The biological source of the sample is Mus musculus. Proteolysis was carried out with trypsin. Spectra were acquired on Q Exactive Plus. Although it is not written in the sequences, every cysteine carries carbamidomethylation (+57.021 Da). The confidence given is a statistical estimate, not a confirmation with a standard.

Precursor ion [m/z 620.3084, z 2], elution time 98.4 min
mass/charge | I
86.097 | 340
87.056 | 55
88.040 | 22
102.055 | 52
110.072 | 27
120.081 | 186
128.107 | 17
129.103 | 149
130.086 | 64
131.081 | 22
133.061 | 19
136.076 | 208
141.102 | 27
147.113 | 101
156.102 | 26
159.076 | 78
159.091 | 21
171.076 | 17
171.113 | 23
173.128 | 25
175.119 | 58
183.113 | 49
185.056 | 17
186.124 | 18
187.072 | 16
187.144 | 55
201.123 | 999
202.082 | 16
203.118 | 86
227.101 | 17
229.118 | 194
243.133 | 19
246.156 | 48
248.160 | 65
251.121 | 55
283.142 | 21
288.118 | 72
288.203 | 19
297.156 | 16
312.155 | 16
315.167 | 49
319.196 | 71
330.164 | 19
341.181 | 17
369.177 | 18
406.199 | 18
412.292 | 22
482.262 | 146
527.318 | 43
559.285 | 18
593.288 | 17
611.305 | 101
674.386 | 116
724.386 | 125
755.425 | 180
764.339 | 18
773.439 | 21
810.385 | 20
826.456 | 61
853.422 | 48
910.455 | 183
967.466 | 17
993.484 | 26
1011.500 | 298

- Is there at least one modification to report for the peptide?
  Negative.

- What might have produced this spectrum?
  DITGELEYATK
P(correct): 0.99

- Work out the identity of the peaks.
  * 201.12 = a2
* 86.10 = immonium L/I
* 1011.50 = y9
* 136.08 = immonium Y
* 229.12 = b2
* 910.46 = y8
* 129.10 = y1-H2O
* 482.26 = y4
* 724.39 = y6
* 147.11 = y1
* 611.31 = y5
* 159.08 = int(TG)
* 288.12 = int(TGE)
* 319.20 = y3
* 248.16 = y2
* 130.09 = y1-NH3
* 102.06 = immonium E
* 853.42 = y7
* 993.48 = y9-H2O
* 131.08 = int(TG-CO)
* 88.04 = a1
* 330.16 = b3
* 243.13 = int(EL)
* 369.18 = b4-H2O
* 406.20 = int(LEY)
* 593.29 = y5-H2O
* 187.07 = int(GE)
* 297.16 = y5-H2O^2+
* 312.16 = b3-H2O

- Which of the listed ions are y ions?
  y1, y2, y3, y4, y5, y6, y7, y8 and y9.

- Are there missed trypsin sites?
  None present.

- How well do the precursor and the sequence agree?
  Theoretical m/z = 620.3088, thus error = -0.6 ppm.